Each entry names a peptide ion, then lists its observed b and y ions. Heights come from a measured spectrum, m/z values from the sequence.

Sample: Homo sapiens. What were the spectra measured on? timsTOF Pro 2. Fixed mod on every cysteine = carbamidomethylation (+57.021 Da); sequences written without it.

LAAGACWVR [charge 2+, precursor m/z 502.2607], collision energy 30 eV
384.2242 24 b5
460.2667 14 y3
620.2973 20 y4
691.3345 26 y5
748.3559 100 y6
819.3930 53 y7
890.4301 27 y8

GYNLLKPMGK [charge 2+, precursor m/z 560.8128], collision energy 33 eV
221.0921 22 b2
335.1350 30 b3
335.1747 7 y3
432.2275 38 y4
448.2191 31 b4
560.3225 100 y5
561.3031 27 b5
673.4066 78 y6
689.3981 10 b6
786.4509 12 b7
786.4906 46 y7
900.5335 30 y8
917.4913 10 b8
974.5128 14 b9

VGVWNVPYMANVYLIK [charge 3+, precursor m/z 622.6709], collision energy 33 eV
256.1656 45 b3
373.2809 52 y3
442.2449 27 b4
536.3442 49 y4
556.2878 49 b5
606.3283 51 y10^2
635.4127 57 y5
655.3562 52 b6
655.8625 100 y11^2
749.4556 48 y6
752.4090 63 b7
820.4927 41 y7
915.4723 57 b8
951.5332 52 y8
1046.5128 38 b9
1114.5966 14 y9
1211.6493 25 y10
1231.5929 6 b11
1424.7606 5 y12

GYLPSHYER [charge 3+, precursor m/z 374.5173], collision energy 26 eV
302.6455 91 y4^2
394.6879 100 y6^2
467.2249 77 y3
604.2838 81 y4
691.3158 81 y5
788.3686 73 y6